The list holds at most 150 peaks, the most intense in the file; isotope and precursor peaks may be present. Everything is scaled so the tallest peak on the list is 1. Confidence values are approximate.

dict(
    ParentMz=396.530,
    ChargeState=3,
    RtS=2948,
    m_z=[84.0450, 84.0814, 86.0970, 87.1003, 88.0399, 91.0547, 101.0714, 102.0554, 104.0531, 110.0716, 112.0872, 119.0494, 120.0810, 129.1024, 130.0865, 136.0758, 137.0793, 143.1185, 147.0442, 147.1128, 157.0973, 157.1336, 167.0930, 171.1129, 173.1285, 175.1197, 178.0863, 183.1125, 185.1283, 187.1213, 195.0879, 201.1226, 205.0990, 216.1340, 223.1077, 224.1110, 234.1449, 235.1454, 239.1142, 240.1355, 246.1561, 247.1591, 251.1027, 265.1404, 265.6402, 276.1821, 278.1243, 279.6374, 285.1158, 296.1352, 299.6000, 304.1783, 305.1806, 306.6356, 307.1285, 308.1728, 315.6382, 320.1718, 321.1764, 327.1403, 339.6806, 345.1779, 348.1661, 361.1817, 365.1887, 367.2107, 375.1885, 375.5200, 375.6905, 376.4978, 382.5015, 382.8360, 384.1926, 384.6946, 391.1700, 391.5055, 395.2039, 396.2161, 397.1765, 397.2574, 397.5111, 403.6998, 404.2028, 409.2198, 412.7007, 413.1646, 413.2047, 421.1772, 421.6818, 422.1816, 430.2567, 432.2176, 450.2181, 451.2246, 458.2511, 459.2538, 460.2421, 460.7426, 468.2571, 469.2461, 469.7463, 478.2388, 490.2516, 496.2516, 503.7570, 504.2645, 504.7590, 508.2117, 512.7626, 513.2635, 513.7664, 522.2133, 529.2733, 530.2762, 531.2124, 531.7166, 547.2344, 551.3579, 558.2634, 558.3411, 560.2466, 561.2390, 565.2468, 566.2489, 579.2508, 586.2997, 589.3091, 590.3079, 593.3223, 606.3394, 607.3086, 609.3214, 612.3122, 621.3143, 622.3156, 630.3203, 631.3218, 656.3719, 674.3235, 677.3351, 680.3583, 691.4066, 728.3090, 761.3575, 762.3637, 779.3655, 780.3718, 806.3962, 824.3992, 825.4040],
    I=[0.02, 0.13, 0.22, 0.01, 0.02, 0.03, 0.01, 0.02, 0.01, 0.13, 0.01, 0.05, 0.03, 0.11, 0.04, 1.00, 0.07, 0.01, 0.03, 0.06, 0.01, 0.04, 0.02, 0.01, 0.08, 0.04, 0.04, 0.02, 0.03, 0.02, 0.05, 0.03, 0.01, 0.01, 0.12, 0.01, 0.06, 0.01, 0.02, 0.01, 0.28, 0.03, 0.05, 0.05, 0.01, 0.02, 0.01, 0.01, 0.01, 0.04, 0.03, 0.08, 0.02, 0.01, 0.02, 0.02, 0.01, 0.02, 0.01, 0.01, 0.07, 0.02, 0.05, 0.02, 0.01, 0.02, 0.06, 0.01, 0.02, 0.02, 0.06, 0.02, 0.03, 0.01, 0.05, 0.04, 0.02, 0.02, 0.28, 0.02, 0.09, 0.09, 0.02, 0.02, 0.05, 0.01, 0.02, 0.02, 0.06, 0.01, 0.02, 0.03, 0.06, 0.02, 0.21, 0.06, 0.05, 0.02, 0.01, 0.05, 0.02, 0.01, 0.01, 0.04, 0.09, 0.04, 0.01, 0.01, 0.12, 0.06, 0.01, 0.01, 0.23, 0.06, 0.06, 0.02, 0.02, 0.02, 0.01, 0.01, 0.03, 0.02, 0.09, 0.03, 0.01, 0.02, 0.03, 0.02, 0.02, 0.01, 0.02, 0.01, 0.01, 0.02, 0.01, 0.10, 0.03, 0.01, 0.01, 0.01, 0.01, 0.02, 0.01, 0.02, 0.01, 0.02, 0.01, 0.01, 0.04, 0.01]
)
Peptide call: YSIGHTPADAR, very likely, 90%
Theoretical neutral mass: 1186.5731 Da | Share of listed intensity explained: 55% | Protein: NAD(P)H dehydrogenase [quinone] 1 (NQO1, P15559) | Taxon: Homo sapiens | Residues whose order the peaks leave open: none
Fragment matches: 175.1197 y_1; 246.1561 y_2; 361.1817 y_3; 432.2176 y_4; 529.2733 y_5; 265.1404 y_5(2+); 630.3203 y_6; 384.1926 y_7(2+); 824.3992 y_8; 412.7007 y_8(2+); 469.2461 y_9(2+); 512.7626 y_10(2+); 251.1027 b_2; 558.2634 b_5; 279.6374 b_5(2+); 612.3122 y_6-H2O; 375.1885 y_7-H2O(2+); 806.3962 y_8-H2O; 403.6998 y_8-H2O(2+); 460.2421 y_9-H2O(2+); 503.7570 y_10-H2O(2+); 223.1077 a_2; 530.2762 a_5; 143.1185 internal-IG-CO; 167.0930 internal-GH-CO; 171.1129 internal-IG; 173.1285 internal-SI-CO; 183.1125 internal-SI-H2O; 195.0879 internal-GH; 201.1226 internal-SI; 239.1142 internal-HT; 278.1243 internal-GHT-H2O; 296.1352 internal-GHT; 308.1728 internal-IGH; 395.2039 internal-SIGH; 409.2198 internal-IGHT; 86.0970 immonium L/I; 88.0399 immonium D; 110.0716 immonium H; 112.0872 immonium R-NH3; 136.0758 immonium Y; 87.1003 immonium L/I+i; 137.0793 immonium Y+i; 224.1110 a_2+i; 247.1591 y_2+i; 265.6402 y_5(2+)+i; 375.6905 y_7-H2O(2+)+i; 384.6946 y_7(2+)+i; 404.2028 y_8-H2O(2+)+i; 413.2047 y_8(2+)+i; 460.7426 y_9-H2O(2+)+i; 469.7463 y_9(2+)+i; 513.2635 y_10(2+)+i; 513.7664 y_10(2+)+2i; 631.3218 y_6+i; 825.4040 y_8+i

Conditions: The sample was prepared from Homo sapiens. Recorded for this sample: material: glioblastoma cell line cells. How were the ions fragmented? By HCD.